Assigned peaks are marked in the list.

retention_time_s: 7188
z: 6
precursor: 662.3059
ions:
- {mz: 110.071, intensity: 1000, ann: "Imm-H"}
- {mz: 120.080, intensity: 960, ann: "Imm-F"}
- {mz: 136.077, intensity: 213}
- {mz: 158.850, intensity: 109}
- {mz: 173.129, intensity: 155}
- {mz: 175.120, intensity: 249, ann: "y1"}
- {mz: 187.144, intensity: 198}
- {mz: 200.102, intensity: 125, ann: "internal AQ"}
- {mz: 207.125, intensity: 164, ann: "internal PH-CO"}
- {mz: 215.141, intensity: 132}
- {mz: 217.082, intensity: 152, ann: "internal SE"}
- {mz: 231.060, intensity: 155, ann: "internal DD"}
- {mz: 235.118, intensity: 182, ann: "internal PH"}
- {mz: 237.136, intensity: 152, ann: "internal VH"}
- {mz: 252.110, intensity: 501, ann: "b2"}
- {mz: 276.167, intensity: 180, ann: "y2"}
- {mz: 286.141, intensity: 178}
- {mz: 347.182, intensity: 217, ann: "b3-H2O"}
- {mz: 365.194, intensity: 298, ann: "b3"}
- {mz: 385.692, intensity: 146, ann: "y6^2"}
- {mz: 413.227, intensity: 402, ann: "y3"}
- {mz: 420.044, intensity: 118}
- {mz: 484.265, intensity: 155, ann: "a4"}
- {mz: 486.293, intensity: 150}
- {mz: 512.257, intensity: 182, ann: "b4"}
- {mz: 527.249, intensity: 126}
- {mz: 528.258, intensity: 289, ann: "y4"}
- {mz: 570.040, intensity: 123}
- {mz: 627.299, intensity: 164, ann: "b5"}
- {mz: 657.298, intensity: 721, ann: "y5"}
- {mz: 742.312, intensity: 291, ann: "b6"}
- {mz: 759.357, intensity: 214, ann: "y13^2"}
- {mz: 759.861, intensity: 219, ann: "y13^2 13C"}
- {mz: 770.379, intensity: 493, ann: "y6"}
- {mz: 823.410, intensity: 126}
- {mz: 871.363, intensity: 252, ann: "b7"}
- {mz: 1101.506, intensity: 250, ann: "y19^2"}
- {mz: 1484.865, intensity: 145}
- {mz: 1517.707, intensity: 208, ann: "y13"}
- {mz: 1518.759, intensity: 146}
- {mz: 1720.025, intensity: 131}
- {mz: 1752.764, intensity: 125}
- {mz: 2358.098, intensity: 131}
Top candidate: HNLFDDENTAQFVHVSESFPHPGFN(deam)MSLLEN(deam)HTR - 75%
Observed mass: 3967.792 Da

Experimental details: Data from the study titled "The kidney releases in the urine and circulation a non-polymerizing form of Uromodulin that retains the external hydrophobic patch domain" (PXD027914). Sample source (organism): Homo sapiens. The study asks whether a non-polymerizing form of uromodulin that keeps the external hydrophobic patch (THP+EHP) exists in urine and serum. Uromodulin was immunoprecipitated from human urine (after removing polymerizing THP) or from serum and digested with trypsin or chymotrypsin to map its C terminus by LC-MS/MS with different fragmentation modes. Experimental condition: material: urine; method: Orbitrap Exploris 480, FAIMS 3 compensation voltages, 180 min gradient. Digestion protease: trypsin. The technique used to fragment the peptides was HCD.